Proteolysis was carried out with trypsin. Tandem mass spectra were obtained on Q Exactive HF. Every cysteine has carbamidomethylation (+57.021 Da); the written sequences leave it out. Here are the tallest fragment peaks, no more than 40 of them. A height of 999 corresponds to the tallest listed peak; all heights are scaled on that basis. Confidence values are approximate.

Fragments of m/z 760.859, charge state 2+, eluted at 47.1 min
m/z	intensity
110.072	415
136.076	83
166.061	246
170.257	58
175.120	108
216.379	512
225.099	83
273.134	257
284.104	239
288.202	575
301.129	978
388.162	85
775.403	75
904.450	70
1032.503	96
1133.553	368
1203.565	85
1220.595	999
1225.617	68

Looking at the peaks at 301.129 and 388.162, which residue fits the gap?
Gap: 87.033 | Match: serine (S) | Residue mass: 87.032

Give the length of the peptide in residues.
12 residues in total.

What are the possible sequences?
YHSTQEMLQDLR
Confidence in the match: confident

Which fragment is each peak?
1220.595 → y_10
301.129 → b_2
288.202 → y_2
110.072 → immonium H
1133.553 → y_9
273.134 → a_2
175.120 → y_1
1032.503 → y_8
388.162 → b_3
1203.565 → y_10-NH3
225.099 → int HS
136.076 → immonium Y
775.403 → y_6
904.450 → y_7